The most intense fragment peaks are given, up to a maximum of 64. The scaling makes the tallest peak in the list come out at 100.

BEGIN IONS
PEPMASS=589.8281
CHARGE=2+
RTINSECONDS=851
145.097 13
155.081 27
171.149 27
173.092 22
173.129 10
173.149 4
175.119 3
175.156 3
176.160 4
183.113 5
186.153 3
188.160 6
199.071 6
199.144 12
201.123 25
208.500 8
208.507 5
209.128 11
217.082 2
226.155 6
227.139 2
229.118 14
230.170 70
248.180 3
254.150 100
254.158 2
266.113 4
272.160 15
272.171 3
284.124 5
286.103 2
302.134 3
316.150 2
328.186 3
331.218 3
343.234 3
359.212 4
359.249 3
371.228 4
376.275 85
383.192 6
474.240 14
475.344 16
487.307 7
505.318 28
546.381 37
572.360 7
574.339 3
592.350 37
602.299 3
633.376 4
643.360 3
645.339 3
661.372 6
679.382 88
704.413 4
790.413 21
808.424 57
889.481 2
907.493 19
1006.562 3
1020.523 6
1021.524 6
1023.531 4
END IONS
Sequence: ATVVESSEK(tmt)
Confidence in the match: 0.99
Modified residues: a TMT 6/10/11-plex tag on K9
Calculated monoisotopic mass: 1177.6393 Da
Precursor error: +2.0 ppm
Explained intensity: 78%
Bonds covered: 7 of 8
Protein's organism: Homo sapiens
Measured neutral mass: 1177.642 Da
Annotated peaks: 145.097 (a2) | 155.081 (b2-18) | 171.149 (VV-28 internal) | 173.092 (b2) | 173.129 (TV-28 internal) | 183.113 (TV-18 internal) | 199.071 (ES-18 internal) | 199.144 (VV internal) | 201.123 (TV internal) | 217.082 (ES internal) | 229.118 (VE internal) | 230.170 (whole tag) | 254.150 (b3-18) | 272.160 (b3) | 316.150 (VES internal) | 328.186 (VVE internal) | 343.234 (a4) | 359.249 (y1-17) | 371.228 (b4) | 376.275 (y1) | 487.307 (y2-18) | 505.318 (y2) | 574.339 (y3-18) | 592.350 (y3) | 661.372 (y4-18) | 679.382 (y4) | 790.413 (y5-18) | 808.424 (y5) | 889.481 (y6-18) | 907.493 (y6) | 1006.562 (y7)

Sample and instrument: The sample comes from Homo sapiens. Sample conditions: run type: fraction series; material: cells; fraction: 1. Proteolytic enzyme: trypsin. Mass spectrometer: Q Exactive HF. Fragmentation method: HCD.